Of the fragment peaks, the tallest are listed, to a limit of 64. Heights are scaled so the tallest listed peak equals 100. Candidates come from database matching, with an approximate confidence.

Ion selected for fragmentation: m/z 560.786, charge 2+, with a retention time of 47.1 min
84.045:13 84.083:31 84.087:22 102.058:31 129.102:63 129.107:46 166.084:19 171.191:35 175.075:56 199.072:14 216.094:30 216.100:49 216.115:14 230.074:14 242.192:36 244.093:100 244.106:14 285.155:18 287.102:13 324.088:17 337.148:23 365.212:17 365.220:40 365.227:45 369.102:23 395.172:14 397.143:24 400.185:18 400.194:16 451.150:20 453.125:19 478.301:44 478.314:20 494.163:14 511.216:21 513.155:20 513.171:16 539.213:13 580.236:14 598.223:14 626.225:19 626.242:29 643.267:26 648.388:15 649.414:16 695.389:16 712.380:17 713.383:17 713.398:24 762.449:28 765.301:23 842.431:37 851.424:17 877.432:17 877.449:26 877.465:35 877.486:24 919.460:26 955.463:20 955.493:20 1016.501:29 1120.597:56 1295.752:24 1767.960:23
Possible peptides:
1. NEDNGIIKAF - 99%
Mods: none | Molecular formula: C49H77N13O17 | Cleavages seen: 5 of 9 | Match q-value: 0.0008 | Source protein: Large ribosomal subunit protein uL4 (RPL4, P36578) | Protein's organism: Homo sapiens | Order taken from the database: N1-E2, N4-I6, K8-A9
Annotation: 84.045 Imm-E-H2O, 166.084 y1, 216.100 a2, 244.093 b2, 285.155 int NGI, 365.220 y3, 400.185 int DNGI, 478.301 y4, 513.155 b5-NH3, 626.242 b6-NH3, 643.267 b6, 762.449 y7, 877.486 y8, 955.493 b9

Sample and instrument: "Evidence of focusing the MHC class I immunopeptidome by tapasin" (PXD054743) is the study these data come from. organism=Homo sapiens. The sample: strain: LCL 721.220; material: B-lymphoblast cell line; genotype: HLA-B*44:02 with tapasin; extract: MHC class I immunoaffinity purified peptides, acid eluted; fraction: 8. These peptides were analyzed without prior protease digestion. For these measurements the instrument was TripleTOF 5600.